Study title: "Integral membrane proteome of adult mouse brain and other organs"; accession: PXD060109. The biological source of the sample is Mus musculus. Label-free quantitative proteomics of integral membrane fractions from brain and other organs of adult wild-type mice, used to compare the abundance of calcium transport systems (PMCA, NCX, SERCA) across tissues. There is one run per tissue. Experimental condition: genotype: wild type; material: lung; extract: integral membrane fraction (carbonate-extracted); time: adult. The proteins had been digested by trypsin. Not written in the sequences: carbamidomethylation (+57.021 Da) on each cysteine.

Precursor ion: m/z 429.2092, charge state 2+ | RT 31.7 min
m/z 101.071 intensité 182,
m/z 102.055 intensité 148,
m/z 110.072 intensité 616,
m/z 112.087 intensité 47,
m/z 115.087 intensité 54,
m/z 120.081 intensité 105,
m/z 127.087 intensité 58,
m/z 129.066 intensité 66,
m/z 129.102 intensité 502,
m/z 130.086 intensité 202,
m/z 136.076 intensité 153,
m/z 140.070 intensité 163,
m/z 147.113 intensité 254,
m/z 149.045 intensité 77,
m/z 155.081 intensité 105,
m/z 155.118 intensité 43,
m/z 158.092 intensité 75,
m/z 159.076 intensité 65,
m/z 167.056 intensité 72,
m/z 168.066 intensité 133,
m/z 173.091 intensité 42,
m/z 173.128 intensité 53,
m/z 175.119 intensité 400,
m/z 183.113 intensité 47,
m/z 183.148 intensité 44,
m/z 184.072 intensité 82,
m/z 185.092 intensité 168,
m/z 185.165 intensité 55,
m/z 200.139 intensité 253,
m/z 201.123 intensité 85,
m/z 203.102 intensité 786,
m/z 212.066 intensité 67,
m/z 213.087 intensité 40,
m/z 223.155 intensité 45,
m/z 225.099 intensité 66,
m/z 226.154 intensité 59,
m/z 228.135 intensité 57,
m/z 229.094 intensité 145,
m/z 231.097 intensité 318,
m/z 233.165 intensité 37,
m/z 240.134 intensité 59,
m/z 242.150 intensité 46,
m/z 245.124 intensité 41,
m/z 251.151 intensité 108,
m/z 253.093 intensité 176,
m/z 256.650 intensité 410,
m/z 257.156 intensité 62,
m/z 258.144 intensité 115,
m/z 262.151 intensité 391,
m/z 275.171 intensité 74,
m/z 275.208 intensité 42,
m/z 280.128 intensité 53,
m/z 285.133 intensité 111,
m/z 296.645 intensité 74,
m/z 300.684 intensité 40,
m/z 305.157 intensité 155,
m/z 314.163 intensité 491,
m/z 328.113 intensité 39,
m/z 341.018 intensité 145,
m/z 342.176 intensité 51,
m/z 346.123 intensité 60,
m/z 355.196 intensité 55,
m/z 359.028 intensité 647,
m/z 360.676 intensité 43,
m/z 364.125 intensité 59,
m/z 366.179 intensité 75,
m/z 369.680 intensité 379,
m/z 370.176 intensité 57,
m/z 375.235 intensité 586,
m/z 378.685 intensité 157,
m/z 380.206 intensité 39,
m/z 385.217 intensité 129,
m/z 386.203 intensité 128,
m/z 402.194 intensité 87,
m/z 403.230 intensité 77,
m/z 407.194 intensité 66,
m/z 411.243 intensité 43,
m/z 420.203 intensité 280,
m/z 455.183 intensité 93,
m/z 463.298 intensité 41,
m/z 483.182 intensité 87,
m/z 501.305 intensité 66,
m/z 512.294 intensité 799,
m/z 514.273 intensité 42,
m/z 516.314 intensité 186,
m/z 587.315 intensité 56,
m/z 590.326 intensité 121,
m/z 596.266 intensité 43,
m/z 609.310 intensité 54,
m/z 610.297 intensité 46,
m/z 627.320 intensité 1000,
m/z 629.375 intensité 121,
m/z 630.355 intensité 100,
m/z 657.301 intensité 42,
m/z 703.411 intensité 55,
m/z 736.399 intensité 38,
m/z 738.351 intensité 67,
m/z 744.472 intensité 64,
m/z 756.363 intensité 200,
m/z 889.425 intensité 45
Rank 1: TEDHLSR 0.99
Mods: none | Molecular formula: C34H56N12O14 | Error: -0.1 ppm | Matched intensity: 56% | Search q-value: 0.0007 | From protein: Transmembrane 4 L6 family member 1 (Tm4sf1, Q64302) | Species: Mus musculus | Cleavage: one end was not made by the enzyme | Residues the ladder does not order: none
What each peak is: 175.119 -> y1, 262.151 -> y2, 375.235 -> y3, 512.294 -> y4, 256.650 -> y4++, 627.320 -> y5, 314.163 -> y5++, 756.363 -> y6, 378.685 -> y6++, 231.097 -> b2, 346.123 -> b3, 483.182 -> b4, 596.266 -> b5, 158.092 -> y1-NH3, 245.124 -> y2-NH3, 609.310 -> y5-H2O, 610.297 -> y5-NH3, 305.157 -> y5-H2O++, 738.351 -> y6-H2O, 369.680 -> y6-H2O++, 370.176 -> y6-NH3++, 213.087 -> b2-H2O, 328.113 -> b3-H2O, 203.102 -> a2, 420.203 -> precursor-H2O++, 173.128 -> internal-LS-CO, 183.113 -> internal-LS-H2O, 201.123 -> internal-LS, 223.155 -> internal-HL-CO, 225.099 -> internal-DH-CO, 251.151 -> internal-HL, 253.093 -> internal-DH, 366.179 -> internal-DHL, 102.055 -> E immonium, 110.072 -> H immonium, 112.087 -> R-NH3 immonium